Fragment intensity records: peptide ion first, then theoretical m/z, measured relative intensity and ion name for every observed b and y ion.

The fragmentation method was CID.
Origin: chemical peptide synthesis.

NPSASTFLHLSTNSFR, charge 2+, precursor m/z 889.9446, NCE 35
322.1874 <1> y2
370.1721 <3> b4
409.2194 <7> y3
457.2041 <3> b5
481.2462 <3> y8^2
523.2623 <10> y4
558.2518 <3> b6
611.3224 <3> y10^2
624.3100 <18> y5
661.8462 <3> y11^2
705.3203 <17> b7
711.3420 <70> y6
740.8808 <24> y13^2
784.3968 <54> y14^2
802.8888 <3> b15^2
818.4043 <15> b8
824.4261 <64> y7
832.9232 <46> y15^2
955.4632 <28> b9
961.4850 <100> y8
1068.5472 <44> b10
1074.5691 <60> y9
1155.5793 <10> b11
1221.6375 <36> y10
1256.6270 <3> b12
1322.6852 <19> y11
1370.6699 <4> b13
1409.7172 <29> y12
1457.7019 <2> b14
1480.7543 <15> y13
1567.7864 <5> y14
1604.7704 <3> b15

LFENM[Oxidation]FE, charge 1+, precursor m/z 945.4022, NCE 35
295.1288 <3> y2
390.2024 <5> b3
442.1642 <13> y3
504.2453 <13> b4
556.2072 <35> y4
651.2807 <85> b5
685.2498 <36> y5
798.3491 <100> b6
832.3182 <12> y6

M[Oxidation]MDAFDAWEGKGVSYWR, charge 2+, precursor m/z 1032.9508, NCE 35
361.1983 <8> y2
394.1101 <8> b3
465.1472 <8> b4
524.2616 <8> y3
611.2936 <32> y4
612.2156 <12> b5
669.8331 <12> y11^2
678.2734 <4> b12^2
710.3621 <12> y5
727.2426 <28> b6
767.3835 <80> y6
798.2797 <32> b7
800.8808 <8> y13^2
836.3994 <88> y14^2
852.8553 <4> b15^2
893.9128 <28> y15^2
895.4785 <24> y7
945.8949 <4> b16^2
952.4999 <80> y8
959.4330 <16> y16^2
984.3590 <16> b8
1081.5425 <56> y9
1113.4016 <16> b9
1170.4231 <16> b10
1267.6218 <56> y10
1298.5181 <8> b11
1338.6589 <100> y11
1355.5394 <4> b12
1453.6859 <32> y12
1454.6079 <40> b13
1600.7543 <16> y13
1786.8184 <8> y15

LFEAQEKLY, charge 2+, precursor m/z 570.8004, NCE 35
182.0812 <31> y1
261.1598 <26> b2
276.6550 <2> y4^2
295.1652 <17> y2
390.2024 <11> b3
423.2602 <13> y3
440.7242 <3> y7^2
461.2395 <9> b4
480.2635 <36> b8^2
514.2584 <4> y8^2
552.3028 <16> y4
589.2980 <6> b5
680.3614 <13> y5
718.3406 <10> b6
751.3985 <24> y6
846.4356 <32> b7
880.4411 <56> y7
959.5197 <100> b8
1027.5095 <3> y8

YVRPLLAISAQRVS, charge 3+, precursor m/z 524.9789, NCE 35
205.1183 <2> y2
245.1426 <1> y4^2
263.1390 <2> b2
315.1921 <2> b5^2
324.1772 <7> y6^2
361.2194 <5> y3
371.7342 <3> b6^2
380.7192 <5> y7^2
407.2527 <12> b7^2
416.2378 <9> y8^2
419.2401 <3> b3
463.7947 <54> b8^2
472.7798 <56> y9^2
489.2780 <26> y4
507.3108 <100> b9^2
516.2929 <30> b4
542.8293 <7> b10^2
560.3151 <13> y5
577.8482 <2> y11^2
606.8586 <7> b11^2
629.3770 <4> b5
647.3471 <24> y6
655.8988 <3> y12^2
684.9092 <13> b12^2
705.4330 <2> y13^2
734.4434 <64> b13^2
742.4610 <4> b6
760.4312 <9> y7
813.4981 <13> b7
831.4683 <6> y8
926.5822 <5> b8
944.5524 <3> y9

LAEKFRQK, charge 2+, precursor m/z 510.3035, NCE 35
185.1284 <23> b2
275.1714 <2> y2
295.1708 <2> b5^2
314.1711 <14> b3
353.7216 <34> y5^2
373.2214 <5> b6^2
418.2429 <70> y6^2
431.2725 <30> y3
437.2507 <39> b7^2
442.2660 <11> b4
453.7614 <93> y7^2
578.3409 <100> y4
589.3344 <11> b5
706.4359 <52> y5
745.4355 <18> b6
835.4785 <34> y6
873.4941 <16> b7
906.5156 <5> y7

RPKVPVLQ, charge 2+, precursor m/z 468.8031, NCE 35
147.0764 <28> y1
254.1611 <17> b2
260.1605 <40> y2
339.2265 <6> b6^2
382.2561 <60> b3
390.7525 <1> y7^2
395.7685 <92> b7^2
456.2816 <38> y4
481.3245 <40> b4
555.3501 <3> y5
578.3773 <2> b5
677.4457 <59> b6
683.4450 <6> y6
780.4978 <6> y7
790.5298 <100> b7

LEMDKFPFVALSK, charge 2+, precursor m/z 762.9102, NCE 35
234.1448 <6> y2
243.1339 <12> b2
347.2289 <8> y3
374.1744 <3> b3
418.2660 <17> y4
431.2124 <1> b7^2
489.2014 <18> b4
504.7466 <9> b8^2
517.3344 <10> y5
518.8131 <7> y9^2
554.2808 <3> b9^2
576.3266 <6> y10^2
589.7994 <4> b10^2
617.2963 <16> b5
641.8469 <85> y11^2
646.3414 <2> b11^2
664.4028 <6> y6
689.8574 <3> b12^2
706.3682 <16> y12^2
861.4175 <2> b7
908.5240 <100> y8
1008.4859 <7> b8
1036.6190 <33> y9
1107.5543 <18> b9
1151.6459 <21> y10
1178.5914 <14> b10
1282.6864 <14> y11
1291.6755 <18> b11
1378.7075 <8> b12

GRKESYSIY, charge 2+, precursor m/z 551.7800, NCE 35
182.0812 <14> y1
214.1299 <2> b2
295.1652 <10> y2
342.2248 <9> b3
361.1850 <16> b6^2
382.1973 <4> y3
404.7010 <11> b7^2
461.2431 <100> b8^2
471.2674 <7> b4
523.2693 <1> y8^2
558.2994 <5> b5
721.3628 <30> b6
808.3948 <15> b7
921.4789 <31> b8

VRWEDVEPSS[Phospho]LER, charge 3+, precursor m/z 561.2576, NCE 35
175.1190 <2> y1
286.1530 <5> b4^2
304.1616 <2> y2
336.1416 <6> y5^2
343.6665 <1> b5^2
384.6680 <100> y6^2
393.2007 <7> b6^2
417.2456 <1> y3
449.1893 <10> y7^2
457.7220 <30> b7^2
498.7235 <3> y8^2
506.2484 <2> b8^2
549.7643 <6> b9^2
571.2987 <2> b4
584.2440 <2> y4
671.2760 <2> y5
686.3256 <4> b5
754.3268 <2> b12^2
768.3287 <36> y6
785.3940 <11> b6
897.3713 <2> y7
914.4366 <30> b7

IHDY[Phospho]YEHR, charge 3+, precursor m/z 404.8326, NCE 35
156.5926 <8> y2^2
175.1190 <25> y1
183.5922 <1> b3^2
221.1139 <2> y3^2
251.1503 <22> b2
302.6455 <7> y4^2
305.1071 <3> b4^2
312.1779 <19> y2
366.1772 <12> b3
386.6387 <88> b5^2
424.1604 <14> y5^2
441.2205 <10> y3
451.1600 <3> b6^2
481.6738 <100> y6^2
519.6895 <12> b7^2
550.2033 <82> y7^2
604.2838 <4> y4
609.2068 <8> b4
772.2702 <4> b5
901.3128 <3> b6

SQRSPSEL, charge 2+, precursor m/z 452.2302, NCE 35
132.1019 <4> y1
216.0979 <9> b2
261.1445 <3> y2
278.6455 <2> b5^2
322.1616 <4> b6^2
348.1765 <1> y3
372.1990 <17> b3
386.6828 <100> b7^2
408.7141 <1> y7^2
445.2293 <11> y4
459.2310 <9> b4
532.2613 <7> y5
556.2838 <2> b5
643.3158 <21> b6
688.3624 <19> y6
772.3584 <30> b7

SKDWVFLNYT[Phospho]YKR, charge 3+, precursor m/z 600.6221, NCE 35
175.1190 <3> y1
216.1343 <13> b2
233.6423 <3> y3^2
259.1239 <1> b4^2
303.2139 <3> y2
308.6581 <2> b5^2
324.1493 <3> y4^2
331.1612 <16> b3
382.1923 <2> b6^2
405.6809 <4> y5^2
438.7343 <10> b7^2
462.7024 <5> y6^2
466.2773 <15> y3
495.7558 <7> b8^2
517.2405 <8> b4
519.2444 <9> y7^2
577.2875 <9> b9^2
592.7786 <38> y8^2
616.3090 <9> b5
642.3129 <14> y9^2
647.2913 <3> y4
667.7945 <2> b10^2
735.3525 <19> y10^2
763.3774 <11> b6
792.8660 <100> y11^2
810.3546 <7> y5
813.3736 <4> b12^2
856.9135 <2> y12^2
876.4614 <7> b7
924.3975 <5> y6
990.5043 <6> b8
1037.4816 <2> y7
1184.5499 <3> y8

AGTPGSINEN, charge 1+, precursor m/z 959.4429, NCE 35
584.3038 <5> b7
633.2839 <2> y6
698.3468 <5> b8
730.3366 <100> y7
827.3893 <62> b9
831.3843 <12> y8